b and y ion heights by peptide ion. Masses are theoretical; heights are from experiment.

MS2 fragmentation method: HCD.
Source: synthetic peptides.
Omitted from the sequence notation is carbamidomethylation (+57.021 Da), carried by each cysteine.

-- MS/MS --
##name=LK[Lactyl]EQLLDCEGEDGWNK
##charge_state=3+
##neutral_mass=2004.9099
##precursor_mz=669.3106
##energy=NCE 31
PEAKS
(131.081,0.714) "y2++"
(147.113,1.000) "y1"
(261.156,0.622) "y2"
(310.145,0.012) "y5++"
(314.207,0.197) "b2"
(399.242,0.095) "b6++"
(443.250,0.554) "b3"
(447.235,0.254) "y3"
(504.257,0.238) "y4"
(571.309,0.943) "b4"
(619.283,0.271) "y5"
(684.393,0.494) "b5"
(748.326,0.196) "y6"
(797.477,0.055) "b6"
(805.348,0.634) "y7"
(912.504,0.041) "b7"
(934.390,0.155) "y8"
(1258.598,0.073) "b10"

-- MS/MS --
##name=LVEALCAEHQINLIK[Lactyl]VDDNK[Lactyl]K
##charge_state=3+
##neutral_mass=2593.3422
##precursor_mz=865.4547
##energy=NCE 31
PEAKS
(147.113,0.140) "y1"
(213.160,0.835) "b2"
(342.202,0.276) "b3"
(347.229,0.226) "y2"
(413.239,0.313) "b4"
(461.272,0.226) "y3"
(495.759,0.063) "y7++"
(526.324,0.070) "b5"
(552.301,0.139) "y8++"
(576.299,0.446) "y4"
(689.843,0.014) "b12++"
(691.326,0.781) "y5"
(757.391,0.041) "b7"
(790.394,0.646) "y6"
(854.965,0.111) "y13++"
(902.985,0.004) "b15++"
(919.486,0.031) "y14++"
(955.005,0.080) "y15++"
(990.510,1.000) "y7"
(1010.033,0.006) "b17++"
(1035.020,0.012) "y16++"
(1103.594,0.452) "y8"
(1191.602,0.006) "y19++"
(1216.678,0.086) "y9"
(1241.136,0.027) "y20++"
(1330.721,0.060) "y10"
(1443.805,0.028) "y11"
(1571.864,0.010) "y12"
(1708.923,0.009) "y13"
(1837.965,0.021) "y14"

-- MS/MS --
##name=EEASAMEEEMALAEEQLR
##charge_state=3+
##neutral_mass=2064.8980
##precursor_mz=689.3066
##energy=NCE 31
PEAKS
(175.119,0.414) "y1"
(259.092,0.300) "b2"
(273.156,0.030) "y4++"
(288.203,0.057) "y2"
(330.130,0.055) "b3"
(373.196,0.173) "y6++"
(416.262,0.131) "y3"
(488.199,0.085) "b5"
(545.304,0.146) "y4"
(619.239,0.016) "b6"
(674.347,0.274) "y5"
(745.384,1.000) "y6"
(748.282,0.068) "b7"
(858.468,0.307) "y7"
(877.324,0.051) "b8"
(929.505,0.148) "y8"
(1006.367,0.079) "b9"
(1060.546,0.013) "y9"
(1189.588,0.037) "y10"

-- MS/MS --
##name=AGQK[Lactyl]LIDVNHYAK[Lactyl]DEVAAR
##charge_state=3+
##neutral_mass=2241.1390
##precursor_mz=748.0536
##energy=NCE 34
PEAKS
(129.066,0.227) "b2"
(175.119,0.770) "y1"
(246.156,0.089) "y2"
(257.124,0.325) "b3"
(317.193,0.098) "y3"
(342.208,0.163) "b6++"
(416.262,0.131) "y4"
(457.241,0.395) "b4"
(545.304,0.381) "y5"
(570.325,0.100) "b5"
(616.307,0.234) "y10++"
(660.331,0.268) "y6"
(673.328,0.218) "y11++"
(722.863,0.141) "y12++"
(780.376,0.510) "y13++"
(836.918,0.782) "y14++"
(860.447,0.306) "y7"
(893.460,0.882) "y15++"
(931.484,0.921) "y8"
(993.518,0.440) "y16++"
(1094.548,1.000) "y9"
(1231.607,0.291) "y10"
(1345.650,0.261) "y11"

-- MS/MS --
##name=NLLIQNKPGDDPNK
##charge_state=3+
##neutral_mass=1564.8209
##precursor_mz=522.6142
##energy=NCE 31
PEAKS
(147.113,0.259) "y1"
(228.134,0.660) "b2"
(261.156,0.113) "y2"
(341.218,0.475) "b3"
(358.208,1.000) "y3"
(371.672,0.028) "y7++"
(454.302,0.036) "b4"
(473.235,0.174) "y4"
(492.741,0.086) "y9++"
(556.770,0.171) "y10++"
(588.262,0.057) "y5"
(613.312,0.284) "y11++"
(645.284,0.028) "y6"
(669.854,0.380) "y12++"
(696.404,0.019) "b6"
(742.337,0.553) "y7"
(870.432,0.164) "y8"
(984.474,0.130) "y9"
(1112.533,0.039) "y10"

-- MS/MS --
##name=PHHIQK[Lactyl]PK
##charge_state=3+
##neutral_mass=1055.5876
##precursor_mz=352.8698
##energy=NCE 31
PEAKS
(122.586,0.007) "y2++"
(147.113,0.315) "y1"
(186.593,0.087) "b3++"
(235.119,0.716) "b2"
(243.135,0.073) "b4++"
(244.166,0.349) "y2"
(307.164,0.289) "b5++"
(372.178,0.492) "b3"
(407.222,0.143) "b6++"
(411.745,0.416) "y6++"
(444.282,0.335) "y3"
(455.748,0.042) "b7++"
(480.275,1.000) "y7++"
(485.262,0.192) "b4"
(572.340,0.205) "y4"
(613.320,0.046) "b5"
(685.424,0.158) "y5"
(813.437,0.031) "b6"
(822.483,0.140) "y6"